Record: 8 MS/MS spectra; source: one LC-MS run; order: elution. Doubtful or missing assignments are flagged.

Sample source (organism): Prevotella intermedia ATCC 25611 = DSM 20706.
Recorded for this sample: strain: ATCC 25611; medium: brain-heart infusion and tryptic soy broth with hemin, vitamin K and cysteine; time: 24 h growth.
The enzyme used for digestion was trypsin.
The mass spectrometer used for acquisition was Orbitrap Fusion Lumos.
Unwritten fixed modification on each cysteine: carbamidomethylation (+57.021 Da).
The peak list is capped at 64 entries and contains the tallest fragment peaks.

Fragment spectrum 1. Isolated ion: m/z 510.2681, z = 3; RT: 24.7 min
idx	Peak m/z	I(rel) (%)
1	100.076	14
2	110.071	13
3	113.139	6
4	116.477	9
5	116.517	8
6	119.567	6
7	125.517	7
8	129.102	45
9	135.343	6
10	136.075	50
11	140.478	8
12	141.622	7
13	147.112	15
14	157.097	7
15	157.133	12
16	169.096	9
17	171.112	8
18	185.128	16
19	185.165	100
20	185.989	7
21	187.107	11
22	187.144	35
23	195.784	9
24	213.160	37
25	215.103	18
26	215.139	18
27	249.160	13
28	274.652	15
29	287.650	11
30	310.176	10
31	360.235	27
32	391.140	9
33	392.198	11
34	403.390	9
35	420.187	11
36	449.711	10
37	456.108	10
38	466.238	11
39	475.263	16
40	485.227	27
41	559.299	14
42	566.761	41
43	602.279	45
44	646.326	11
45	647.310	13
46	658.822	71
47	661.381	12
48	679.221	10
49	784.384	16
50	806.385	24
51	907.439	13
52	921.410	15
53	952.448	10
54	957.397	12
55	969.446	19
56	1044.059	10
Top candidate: LVLAYNAHGDN(deam)KGR
Posterior probability: 98%
Other contenders: -
Chemical formula: C66H105N21O21; Monoisotopic mass: 1527.7794 Da; Backbone bonds with an ion: 7 of 13
Fragment annotation:
y3 360.235
y4 475.263
y6 647.310
y9 969.446
y9 2+ 485.227
y10 2+ 566.761
y11 2+ 602.279
y12 2+ 658.822
b2 213.160
a2 185.165
internal LA-CO 157.133
internal LA 185.128
internal AYNA 420.187
imm(H) 110.071
imm(Y) 136.075

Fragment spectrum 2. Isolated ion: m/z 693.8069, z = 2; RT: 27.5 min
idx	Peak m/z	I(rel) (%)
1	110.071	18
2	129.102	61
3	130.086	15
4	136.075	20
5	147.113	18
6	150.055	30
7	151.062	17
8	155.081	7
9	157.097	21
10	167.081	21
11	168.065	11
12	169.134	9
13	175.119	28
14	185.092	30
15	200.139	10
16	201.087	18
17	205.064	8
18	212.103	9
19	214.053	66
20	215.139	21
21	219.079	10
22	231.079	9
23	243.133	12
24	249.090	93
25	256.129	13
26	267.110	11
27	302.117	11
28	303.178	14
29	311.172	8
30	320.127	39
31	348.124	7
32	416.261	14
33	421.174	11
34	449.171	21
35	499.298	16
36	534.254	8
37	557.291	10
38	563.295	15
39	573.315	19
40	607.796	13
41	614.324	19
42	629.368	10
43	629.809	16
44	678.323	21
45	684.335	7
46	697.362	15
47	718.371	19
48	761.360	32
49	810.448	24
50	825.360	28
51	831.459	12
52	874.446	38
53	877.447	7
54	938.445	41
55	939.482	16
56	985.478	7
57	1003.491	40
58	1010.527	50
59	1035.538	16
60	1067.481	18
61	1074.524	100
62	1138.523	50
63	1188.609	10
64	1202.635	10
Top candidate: TM(ox)AELMDM(diox)LQR
Posterior probability: 45%
Other contenders: TM(ox)AELM(diox)DMLQR - 40%
Positional isomers that this scan does not fully resolve.
Fragment annotation for the leading candidate:
y1 175.119
y2 303.178
y3 416.261
y6 825.360
y7 938.445
y8 1067.481
y9 1138.523
b2 249.090
b3 320.127
b4 449.171
b2-CH4SO 185.092
b2-H2O 231.079
b3-CH4SO 256.129
b3-H2O 302.117
a4 421.174
internal M(ox)AE 348.124

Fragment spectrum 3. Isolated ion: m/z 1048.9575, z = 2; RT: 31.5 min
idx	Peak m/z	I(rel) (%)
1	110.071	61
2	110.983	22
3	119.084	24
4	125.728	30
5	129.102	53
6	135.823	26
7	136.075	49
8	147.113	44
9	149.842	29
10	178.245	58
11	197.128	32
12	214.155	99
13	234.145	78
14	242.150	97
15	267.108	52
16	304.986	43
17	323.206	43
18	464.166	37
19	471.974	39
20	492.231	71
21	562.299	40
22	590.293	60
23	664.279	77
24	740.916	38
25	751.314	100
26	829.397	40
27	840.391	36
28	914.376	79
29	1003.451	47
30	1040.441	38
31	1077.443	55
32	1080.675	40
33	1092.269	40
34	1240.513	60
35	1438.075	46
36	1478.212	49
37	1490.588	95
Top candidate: unidentified

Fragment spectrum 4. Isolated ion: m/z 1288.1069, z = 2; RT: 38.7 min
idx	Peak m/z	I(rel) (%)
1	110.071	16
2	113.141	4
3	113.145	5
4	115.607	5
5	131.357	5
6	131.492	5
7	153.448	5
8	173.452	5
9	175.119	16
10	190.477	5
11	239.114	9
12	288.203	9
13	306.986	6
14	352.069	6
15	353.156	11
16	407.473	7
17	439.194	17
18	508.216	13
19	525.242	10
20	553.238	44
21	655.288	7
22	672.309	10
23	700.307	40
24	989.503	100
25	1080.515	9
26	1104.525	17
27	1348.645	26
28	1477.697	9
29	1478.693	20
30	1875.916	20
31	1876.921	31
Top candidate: AETHNFPTTVEPFN(deam)GAATGTGGEIR
Posterior probability: 90%
Other contenders: -
Chemical formula: C111H167N31O40; Monoisotopic mass: 2574.1987 Da; Backbone bonds with an ion: 9 of 24; From protein: Phosphoribosylformylglycinamidine synthase (purL, A0A2G8IAN7)
Fragment annotation:
y1 175.119
y2 288.203
y11 989.503
y12 1104.525
y14 1348.645
y15 1477.697
y19 1875.916
b4 439.194
b5 553.238
b6 700.307
b10-H2O 1080.515
a5 525.242
a6 672.309
internal TH 239.114
internal THN 353.156
imm(H) 110.071
y19 iso1 1876.921

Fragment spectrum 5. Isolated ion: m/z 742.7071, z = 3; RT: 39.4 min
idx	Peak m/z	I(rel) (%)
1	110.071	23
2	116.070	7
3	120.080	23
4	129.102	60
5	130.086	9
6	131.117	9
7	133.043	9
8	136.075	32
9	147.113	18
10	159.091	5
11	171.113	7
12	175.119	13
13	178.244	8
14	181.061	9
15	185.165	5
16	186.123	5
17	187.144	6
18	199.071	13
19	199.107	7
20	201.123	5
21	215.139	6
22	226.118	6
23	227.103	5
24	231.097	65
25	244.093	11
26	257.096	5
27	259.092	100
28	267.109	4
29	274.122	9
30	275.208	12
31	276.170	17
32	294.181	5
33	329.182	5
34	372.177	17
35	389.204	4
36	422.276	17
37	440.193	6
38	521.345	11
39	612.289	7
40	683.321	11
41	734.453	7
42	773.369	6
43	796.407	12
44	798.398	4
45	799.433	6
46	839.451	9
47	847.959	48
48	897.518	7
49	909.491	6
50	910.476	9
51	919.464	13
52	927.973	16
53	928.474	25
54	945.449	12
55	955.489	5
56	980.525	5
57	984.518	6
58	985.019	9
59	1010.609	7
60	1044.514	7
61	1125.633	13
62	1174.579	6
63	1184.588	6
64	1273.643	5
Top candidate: no reliable match

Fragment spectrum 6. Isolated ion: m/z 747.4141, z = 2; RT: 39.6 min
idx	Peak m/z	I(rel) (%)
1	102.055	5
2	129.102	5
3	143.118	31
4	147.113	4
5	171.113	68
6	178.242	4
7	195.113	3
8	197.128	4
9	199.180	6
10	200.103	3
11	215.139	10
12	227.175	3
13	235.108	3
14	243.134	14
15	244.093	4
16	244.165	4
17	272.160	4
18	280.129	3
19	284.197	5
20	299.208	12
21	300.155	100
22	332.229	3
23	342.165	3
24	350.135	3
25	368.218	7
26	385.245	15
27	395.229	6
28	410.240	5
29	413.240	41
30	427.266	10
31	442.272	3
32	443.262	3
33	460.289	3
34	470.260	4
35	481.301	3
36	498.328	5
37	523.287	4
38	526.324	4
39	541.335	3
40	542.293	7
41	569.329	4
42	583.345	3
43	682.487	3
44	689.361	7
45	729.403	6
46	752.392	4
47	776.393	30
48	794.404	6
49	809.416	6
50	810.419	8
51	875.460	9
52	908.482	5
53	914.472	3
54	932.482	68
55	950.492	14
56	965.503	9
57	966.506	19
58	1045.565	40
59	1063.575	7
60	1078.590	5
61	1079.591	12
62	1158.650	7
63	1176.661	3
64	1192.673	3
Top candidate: AVEIEFLMKGNLK selected as M+2
Posterior probability: 85%
Other contenders: -
Chemical formula: C68H114N16O19S; Monoisotopic mass: 1490.8167 Da; Backbone bonds with an ion: 4 of 12
Fragment annotation:
y1 147.113
y9 1079.591
y10 1192.673
b2 171.113
b3 300.155
b4 413.240
y1-H2O 129.102
b4-H2O 395.229
a2 143.118
a3 272.160
a4 385.245
imm(E) 102.055

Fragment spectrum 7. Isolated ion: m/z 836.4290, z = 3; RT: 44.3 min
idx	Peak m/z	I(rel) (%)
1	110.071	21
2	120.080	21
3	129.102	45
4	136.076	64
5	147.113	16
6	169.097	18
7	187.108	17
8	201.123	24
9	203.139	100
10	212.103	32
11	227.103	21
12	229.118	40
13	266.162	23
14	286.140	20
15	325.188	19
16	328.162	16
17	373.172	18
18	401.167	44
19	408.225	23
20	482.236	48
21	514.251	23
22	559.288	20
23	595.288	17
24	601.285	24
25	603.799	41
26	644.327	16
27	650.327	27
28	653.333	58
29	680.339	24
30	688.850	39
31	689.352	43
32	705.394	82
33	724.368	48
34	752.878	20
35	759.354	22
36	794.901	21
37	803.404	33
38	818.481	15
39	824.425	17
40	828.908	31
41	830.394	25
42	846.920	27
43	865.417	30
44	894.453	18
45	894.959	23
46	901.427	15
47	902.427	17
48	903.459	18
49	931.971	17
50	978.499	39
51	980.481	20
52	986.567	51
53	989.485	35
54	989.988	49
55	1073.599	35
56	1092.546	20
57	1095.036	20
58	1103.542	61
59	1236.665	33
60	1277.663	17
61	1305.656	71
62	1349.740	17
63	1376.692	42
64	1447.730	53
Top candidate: KHSEPASQINNVAAGTSLGDLDVLA
Posterior probability: 99%
Other contenders: -
Chemical formula: C106H175N31O39; Monoisotopic mass: 2506.2663 Da; Backbone bonds with an ion: 18 of 24
Fragment annotation:
y2 203.139
b2 266.162
b4 482.236
b6 650.327
b8 865.417
b9 978.499
b10 1092.546
b11 2+ 603.799
b12 1305.656
b12 2+ 653.333
b13 1376.692
b13 2+ 688.850
b14 1447.730
b14 2+ 724.368
b15 2+ 752.878
b16 2+ 803.404
b17 2+ 846.920
b18 2+ 903.459
b19 2+ 931.971
b20 2+ 989.485
b22 2+ 1103.542
b11-NH3 2+ 595.288
b12-H2O 2+ 644.327
b13-NH3 2+ 680.339
b18-H2O 2+ 894.453
b20-H2O 2+ 980.481
b22-NH3 2+ 1095.036
a12 1277.663
internal PA 169.097
internal SL 201.123
internal EP 227.103
internal DL 229.118
internal LGD 286.140
internal NNV 328.162
internal SLGD 373.172
internal GDLD 401.167
imm(H) 110.071
b13 2+ iso1 689.352
b18-H2O 2+ iso1 894.959
b20 2+ iso1 989.988

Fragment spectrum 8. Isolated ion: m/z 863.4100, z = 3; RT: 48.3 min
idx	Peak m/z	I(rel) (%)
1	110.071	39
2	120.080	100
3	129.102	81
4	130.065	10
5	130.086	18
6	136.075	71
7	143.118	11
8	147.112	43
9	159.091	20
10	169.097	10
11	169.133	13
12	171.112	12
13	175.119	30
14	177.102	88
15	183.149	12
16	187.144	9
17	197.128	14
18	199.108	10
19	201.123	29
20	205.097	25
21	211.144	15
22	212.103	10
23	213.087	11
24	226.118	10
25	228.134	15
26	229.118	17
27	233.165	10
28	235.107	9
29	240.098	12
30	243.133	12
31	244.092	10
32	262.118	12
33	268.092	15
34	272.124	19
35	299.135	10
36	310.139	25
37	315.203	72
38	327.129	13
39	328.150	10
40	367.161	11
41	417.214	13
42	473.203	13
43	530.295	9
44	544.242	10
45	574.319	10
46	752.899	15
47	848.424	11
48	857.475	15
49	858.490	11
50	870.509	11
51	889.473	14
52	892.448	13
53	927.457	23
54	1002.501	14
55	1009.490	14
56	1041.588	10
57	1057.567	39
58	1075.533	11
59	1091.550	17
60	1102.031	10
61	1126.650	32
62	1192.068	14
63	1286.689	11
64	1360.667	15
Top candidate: VGDISLGDFWHWEETVHKEFR selected as M+1
Posterior probability: 15%
Other contenders: WKPKNDDTTYGMGWLPLGGYCK selected as M+1 - 10%
Another sequence also explains some of the peaks.
Fragment annotation for the leading candidate:
y1 175.119
y3 2+ 226.118
y10 1360.667
y17 2+ 1102.031
b3 272.124
a2 129.102
imm(H) 110.071
imm(F) 120.080
imm(W) 159.091